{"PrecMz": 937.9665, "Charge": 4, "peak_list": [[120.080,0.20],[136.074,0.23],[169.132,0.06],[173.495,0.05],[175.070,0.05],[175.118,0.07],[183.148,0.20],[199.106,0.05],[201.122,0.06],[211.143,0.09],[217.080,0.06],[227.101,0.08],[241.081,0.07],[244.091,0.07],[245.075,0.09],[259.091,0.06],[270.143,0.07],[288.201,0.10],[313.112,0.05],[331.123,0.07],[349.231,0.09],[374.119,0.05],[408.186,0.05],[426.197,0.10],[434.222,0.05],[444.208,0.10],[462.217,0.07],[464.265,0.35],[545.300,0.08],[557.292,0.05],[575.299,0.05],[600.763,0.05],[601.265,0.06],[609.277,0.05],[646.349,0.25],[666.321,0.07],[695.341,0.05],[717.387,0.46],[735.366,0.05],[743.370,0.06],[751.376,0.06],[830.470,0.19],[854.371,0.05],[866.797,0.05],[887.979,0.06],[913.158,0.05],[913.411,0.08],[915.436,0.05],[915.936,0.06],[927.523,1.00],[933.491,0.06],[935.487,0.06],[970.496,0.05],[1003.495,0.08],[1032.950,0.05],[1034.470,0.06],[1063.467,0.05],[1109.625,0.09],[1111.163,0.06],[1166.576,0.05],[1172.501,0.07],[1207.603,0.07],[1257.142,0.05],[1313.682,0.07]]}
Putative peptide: no peptide assigned

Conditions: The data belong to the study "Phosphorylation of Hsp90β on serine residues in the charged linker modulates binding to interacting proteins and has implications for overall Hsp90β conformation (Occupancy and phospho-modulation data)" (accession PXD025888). Sampled organism(s): Homo sapiens. The peptides were measured on Orbitrap Fusion.